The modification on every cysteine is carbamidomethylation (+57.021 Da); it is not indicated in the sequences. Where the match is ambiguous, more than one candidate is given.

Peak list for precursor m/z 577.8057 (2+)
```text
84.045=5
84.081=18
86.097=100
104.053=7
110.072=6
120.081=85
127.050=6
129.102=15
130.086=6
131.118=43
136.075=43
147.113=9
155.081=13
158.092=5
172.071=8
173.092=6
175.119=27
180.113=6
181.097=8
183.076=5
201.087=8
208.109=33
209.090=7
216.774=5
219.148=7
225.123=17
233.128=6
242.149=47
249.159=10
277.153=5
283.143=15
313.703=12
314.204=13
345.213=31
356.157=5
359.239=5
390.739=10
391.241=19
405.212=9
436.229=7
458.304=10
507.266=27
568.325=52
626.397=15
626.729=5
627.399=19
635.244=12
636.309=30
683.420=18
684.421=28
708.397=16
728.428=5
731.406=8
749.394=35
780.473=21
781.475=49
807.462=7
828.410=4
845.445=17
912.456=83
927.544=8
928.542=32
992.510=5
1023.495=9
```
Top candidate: LQYLEAFNR at M+1
Conf.: fairly confident
Alternatives: EAFVSYLPTK (doubtful)
Different peptides fit this precursor.
PTMs: none
Share of listed intensity explained: 47%
Cleavages seen: 6 of 8
Measured neutral mass: 1153.597 Da (M+1 peak)
Explained peaks (first sequence): y1+ = 175.12 | y3+ = 436.23 | y4+ = 507.27 | y5+ = 636.31 | y6+ = 749.39 | y7+ = 912.46 | b2+ = 242.15 | b3+ = 405.21 | y1-NH3+ = 158.09 | y8-NH3+ = 1023.50 | b2-NH3+ = 225.12 | int. EA-CO = 173.09 | int. EA-H2O = 183.08 | int. EA = 201.09 | int. YL-CO = 249.16 | int. YL = 277.15 | imm. E-H2O = 84.05 | imm. L/I = 86.10 | imm. F = 120.08 | imm. Y = 136.08
Further peaks fit a co-eluting peptide: QPFPGPGLAIR/2 at m/z 576.83, with y3+ = 359.24 | y6+ = 626.40 | y7+ = 683.42 | y8+ = 780.47 | y9+ = 927.54

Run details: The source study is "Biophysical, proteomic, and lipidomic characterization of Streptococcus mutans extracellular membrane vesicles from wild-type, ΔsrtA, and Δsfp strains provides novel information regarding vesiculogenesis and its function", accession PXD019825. The biological source of the sample is Streptococcus mutans serotype C. Recorded for this sample: material: cytoplasmic membrane; medium: Terleckyj defined medium; genotype: srtA deletion. Proteins were cut into peptides with trypsin. The spectra were recorded on Q Exactive HF.